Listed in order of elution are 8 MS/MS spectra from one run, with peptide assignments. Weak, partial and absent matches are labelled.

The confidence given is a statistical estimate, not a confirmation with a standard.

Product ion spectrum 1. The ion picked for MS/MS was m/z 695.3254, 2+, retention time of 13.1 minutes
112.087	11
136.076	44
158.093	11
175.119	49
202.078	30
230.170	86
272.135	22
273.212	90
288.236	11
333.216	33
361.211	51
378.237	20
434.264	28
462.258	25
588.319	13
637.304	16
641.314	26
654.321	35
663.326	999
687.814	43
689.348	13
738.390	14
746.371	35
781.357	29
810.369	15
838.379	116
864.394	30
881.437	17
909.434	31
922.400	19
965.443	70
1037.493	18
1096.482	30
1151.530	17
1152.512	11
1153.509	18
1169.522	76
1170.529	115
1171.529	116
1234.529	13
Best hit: [TMT6plex]-MTM[Oxidation]GSGYQNR
Match probability: 0.90
Modifications: a TMT 6/10/11-plex tag on the N-terminus and oxidation on M3
Theoretical neutral mass: 1388.6380 Da
Error: -1.2 ppm
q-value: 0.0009
Protein match: T9SS type A sorting domain-containing protein (EU348_08870, A0A411DLN1)
Observed mass: 1388.636 Da
Termini: one end was not made by the enzyme
Marked peaks:
175.119: y1 +R
637.304: y5
781.357: y7 +GS
361.211: b1 +[TMT6plex]-M
462.258: b2 +T
810.369: b6
158.093: y1-NH3
272.135: y2-NH3
864.394: y8-CH4SO
965.443: y9-CH4SO
689.348: b5-CH4SO
746.371: b6-CH4SO
909.434: b7-CH4SO
1037.493: b8-CH4SO
1151.530: b9-CH4SO
333.216: a1
434.264: a2
663.326: p-CH4SO(2+)
112.087: R-NH3 immonium
136.076: Y immonium
230.170: tag ion

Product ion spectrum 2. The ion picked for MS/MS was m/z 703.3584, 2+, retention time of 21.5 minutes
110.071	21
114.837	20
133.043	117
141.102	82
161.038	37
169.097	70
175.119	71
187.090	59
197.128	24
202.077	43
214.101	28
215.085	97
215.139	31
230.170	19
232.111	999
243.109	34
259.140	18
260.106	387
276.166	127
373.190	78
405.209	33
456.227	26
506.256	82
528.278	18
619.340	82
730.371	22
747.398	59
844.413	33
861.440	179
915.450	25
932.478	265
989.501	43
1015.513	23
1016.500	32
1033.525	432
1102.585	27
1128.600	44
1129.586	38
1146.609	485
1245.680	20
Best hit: C[Carbamidomethyl]VLTANQLTETR
Match probability: 0.99
Modifications: carbamidomethylation on C1
Theoretical neutral mass: 1404.7031 Da
Error: -0.6 ppm
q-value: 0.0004
Protein match: 2Fe-2S iron-sulfur cluster binding domain-containing protein (EU348_14180, A0A411DPI6)
Observed mass: 1404.702 Da
Marked peaks:
175.119: y1 +R
276.166: y2 +T
405.209: y3 +E
506.256: y4 +T
619.340: y5 +L
747.398: y6 +Q
861.440: y7 +N
932.478: y8 +A
1033.525: y9 +T
1146.609: y10 +L
1245.680: y11 +V
260.106: b2 +C[Carbamidomethyl]V
373.190: b3 +L
259.140: y2-NH3
730.371: y6-NH3
844.413: y7-NH3
915.450: y8-NH3
1015.513: y9-H2O
1016.500: y9-NH3
1128.600: y10-H2O
1129.586: y10-NH3
456.227: b4-H2O
133.043: a1
232.111: a2
197.128: internal LT-H2O
215.139: internal LT
243.109: internal NQ

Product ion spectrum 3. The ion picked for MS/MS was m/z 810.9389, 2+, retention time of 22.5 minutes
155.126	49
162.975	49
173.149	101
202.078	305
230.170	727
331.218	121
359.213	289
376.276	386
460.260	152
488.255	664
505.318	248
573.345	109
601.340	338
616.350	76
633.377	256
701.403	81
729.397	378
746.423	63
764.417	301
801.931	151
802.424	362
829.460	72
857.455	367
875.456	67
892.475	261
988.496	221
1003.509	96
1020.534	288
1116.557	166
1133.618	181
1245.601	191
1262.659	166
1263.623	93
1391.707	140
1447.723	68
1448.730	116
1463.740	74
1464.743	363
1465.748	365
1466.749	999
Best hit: [TMT6plex]-EEIQQMQEK[TMT6plex]
Match probability: 0.99
Modifications: a TMT 6/10/11-plex tag on the N-terminus and a TMT 6/10/11-plex tag on K9
Theoretical neutral mass: 1619.8595 Da
Error: +2.3 ppm
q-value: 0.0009
Protein match: OmpH family outer membrane protein (EU348_12730, A0A411DNX3)
Observed mass: 1619.863 Da
Termini: one end was not made by the enzyme
Marked peaks:
376.276: y1 +K[TMT6plex]
505.318: y2 +E
633.377: y3 +Q
764.417: y4 +M
892.475: y5 +Q
1020.534: y6 +Q
1133.618: y7 +I
1262.659: y8 +E
359.213: b1 +[TMT6plex]-E
488.255: b2 +E
601.340: b3 +I
729.397: b4 +Q
857.455: b5 +Q
988.496: b6 +M
1116.557: b7 +Q
1245.601: b8 +E
616.350: y3-NH3
875.456: y5-NH3
1003.509: y6-NH3
331.218: a1
460.260: a2
573.345: a3
701.403: a4
829.460: a5
801.931: p-H2O(2+)
802.424: p-NH3(2+)
230.170: tag ion

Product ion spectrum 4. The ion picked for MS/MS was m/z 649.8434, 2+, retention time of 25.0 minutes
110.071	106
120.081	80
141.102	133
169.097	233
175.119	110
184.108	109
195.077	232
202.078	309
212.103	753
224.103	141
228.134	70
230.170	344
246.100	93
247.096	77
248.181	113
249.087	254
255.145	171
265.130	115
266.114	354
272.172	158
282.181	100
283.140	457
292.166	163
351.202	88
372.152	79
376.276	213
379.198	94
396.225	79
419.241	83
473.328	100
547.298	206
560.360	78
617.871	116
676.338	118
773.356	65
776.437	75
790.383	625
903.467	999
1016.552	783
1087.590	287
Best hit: NPAIINEQFPR
Match probability: 0.99
Modifications: none
Theoretical neutral mass: 1297.6779 Da
Error: -4.3 ppm
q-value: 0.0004
Observed mass: 1297.672 Da
Marked peaks:
175.119: y1 +R
272.172: y2 +P
419.241: y3 +F
547.298: y4 +Q
676.338: y5 +E
790.383: y6 +N
903.467: y7 +I
1016.552: y8 +I
1087.590: y9 +A
212.103: b2 +NP
283.140: b3 +A
396.225: b4 +I
773.356: y6-NH3
195.077: b2-NH3
265.130: b3-H2O
266.114: b3-NH3
379.198: b4-NH3
184.108: a2
255.145: a3
141.102: internal PA-CO
169.097: internal PA
228.134: internal IN
282.181: internal PAI
372.152: internal NEQ
120.081: F immonium

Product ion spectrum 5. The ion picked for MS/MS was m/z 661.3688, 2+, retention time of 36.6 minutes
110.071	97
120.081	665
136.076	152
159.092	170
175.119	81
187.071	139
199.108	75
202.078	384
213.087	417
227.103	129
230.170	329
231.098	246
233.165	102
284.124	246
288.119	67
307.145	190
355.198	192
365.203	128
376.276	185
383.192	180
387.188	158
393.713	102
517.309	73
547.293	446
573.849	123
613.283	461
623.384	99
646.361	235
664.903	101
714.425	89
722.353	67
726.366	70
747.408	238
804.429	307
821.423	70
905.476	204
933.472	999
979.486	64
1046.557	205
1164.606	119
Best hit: [TMT6plex]-IEELFANTR
Match probability: 0.65
Runners-up: anything else (0.35)
Observed mass: 1320.723 Da
Marked peaks:
175.119: y1 +R
979.486: y8
714.425: b4
1046.557: b7 +FAN
120.081: F immonium
230.170: tag ion

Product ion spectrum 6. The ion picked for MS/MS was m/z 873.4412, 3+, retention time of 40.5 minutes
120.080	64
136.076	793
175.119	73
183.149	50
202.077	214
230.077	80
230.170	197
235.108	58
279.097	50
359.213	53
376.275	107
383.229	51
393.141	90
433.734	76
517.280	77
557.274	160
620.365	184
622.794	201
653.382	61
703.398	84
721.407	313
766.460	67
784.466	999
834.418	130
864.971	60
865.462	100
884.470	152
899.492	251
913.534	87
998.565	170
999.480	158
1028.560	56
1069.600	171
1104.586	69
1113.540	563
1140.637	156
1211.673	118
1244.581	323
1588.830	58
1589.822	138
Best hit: [TMT6plex]-LGGYTYNN[Deamidated]MYAAAVDPTLAVAGR
Match probability: 0.80
Runners-up: [TMT6plex]-LGGYTYN[Deamidated]NMYAAAVDPTLAVAGR (0.20)
Too few site-determining ions to place the modification firmly.
Protein match: SusC/RagA family TonB-linked outer membrane protein (EU348_04210, A0A411DJ50)
Observed mass: 2617.302 Da
Marked peaks for the leading candidate:
175.119: y1 +R
784.466: y8
899.492: y9 +D
998.565: y10 +V
1069.600: y11 +A
1140.637: y12 +A
1211.673: y13 +A
620.365: b4
721.407: b5 +T
884.470: b6 +Y
1113.540: b8 +NN[Deamidated]
1244.581: b9 +M
766.460: y8-H2O
703.398: b5-H2O
230.077: internal NN[Deamidated]
235.108: internal YA
383.229: internal PTLA
393.141: internal YNN[Deamidated]
136.076: Y immonium
230.170: tag ion

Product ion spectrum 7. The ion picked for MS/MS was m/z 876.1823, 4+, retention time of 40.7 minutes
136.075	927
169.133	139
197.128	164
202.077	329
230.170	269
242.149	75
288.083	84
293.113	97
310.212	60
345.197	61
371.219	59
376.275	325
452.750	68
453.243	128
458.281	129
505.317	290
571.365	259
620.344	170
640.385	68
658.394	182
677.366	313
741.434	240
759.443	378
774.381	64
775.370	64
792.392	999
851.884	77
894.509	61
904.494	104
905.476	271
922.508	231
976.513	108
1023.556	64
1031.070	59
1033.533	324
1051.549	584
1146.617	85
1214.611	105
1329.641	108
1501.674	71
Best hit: [TMT6plex]-DLLSTYEYDGDNSPVIQ[Deamidated]GSALGALN[Deamidated]GDEK[TMT6plex]
Match probability: 0.60
Runners-up: [TMT6plex]-DLLSTYEYDGDN[Deamidated]SPVIQGSALGALN[Deamidated]GDEK[TMT6plex] (0.20); [TMT6plex]-DLLSTYEYDGDNSPVIQGSALGALN[Deamidated]GDEK[TMT6plex] via the M+1 peak (0.10)
Protein match: Elongation factor Tu (tuf, A0A0N0ZV85)
Observed mass: 3500.700 Da
Marked peaks for the leading candidate:
376.275: y1 +K[TMT6plex]
505.317: y2 +E
620.344: y3 +D
677.366: y4 +G
792.392: y5 +N[Deamidated]
905.476: y6 +L
453.243: y6(2+)
976.513: y7 +A
1033.533: y8 +G
1146.617: y9 +L
345.197: b1 +[TMT6plex]-D
458.281: b2 +L
571.365: b3 +L
658.394: b4 +S
759.443: b5 +T
922.508: b6 +Y
1051.549: b7 +E
1214.611: b8 +Y
1329.641: b9 +D
1501.674: b11 +GD
774.381: y5-H2O
775.370: y5-NH3
640.385: b4-H2O
741.434: b5-H2O
904.494: b6-H2O
894.509: a6
1023.556: a7
169.133: internal PV-CO
197.128: internal PV
242.149: internal ALG
288.083: internal DGD
293.113: internal YE
310.212: internal PVI
136.075: Y immonium
230.170: tag ion

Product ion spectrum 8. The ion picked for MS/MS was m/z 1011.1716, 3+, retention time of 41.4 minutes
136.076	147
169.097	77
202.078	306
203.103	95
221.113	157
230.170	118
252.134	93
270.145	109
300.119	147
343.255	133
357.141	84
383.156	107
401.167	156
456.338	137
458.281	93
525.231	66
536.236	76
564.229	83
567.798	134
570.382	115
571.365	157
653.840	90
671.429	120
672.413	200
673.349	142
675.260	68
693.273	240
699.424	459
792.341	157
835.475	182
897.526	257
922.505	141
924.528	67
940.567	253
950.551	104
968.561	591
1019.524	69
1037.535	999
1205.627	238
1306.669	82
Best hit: [TMT6plex]-EVLTYSDPATGSEITIIPSDTYEVTT
Match probability: 0.90
Modifications: a TMT 6/10/11-plex tag on the N-terminus
Theoretical neutral mass: 3030.5012 Da
Error: -2.7 ppm
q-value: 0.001
Observed mass: 3030.493 Da
Termini: one end was not made by the enzyme
Marked peaks:
221.113: y2 +TT
458.281: b2 +[TMT6plex]-EV
571.365: b3 +L
672.413: b4 +T
835.475: b5 +Y
922.505: b6 +S
1037.535: b7 +D
1205.627: b9 +PA
1306.669: b10 +T
203.103: y2-H2O
1019.524: b7-H2O
252.134: internal PAT-H2O
270.145: internal PAT
300.119: internal SDP
401.167: internal PSDT
564.229: internal PSDTY
693.273: internal PSDTYE
136.076: Y immonium
230.170: tag ion

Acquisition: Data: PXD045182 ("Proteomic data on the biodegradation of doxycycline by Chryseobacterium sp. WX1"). This sample is of Chryseobacterium sp. P567 origin. Experimental condition: strain: WX1; material: cells; time: 24 h; medium: doxycycline degradation medium. Proteins were cut into peptides with trypsin. Precursors were fragmented using HCD; instrument: Orbitrap Exploris 480.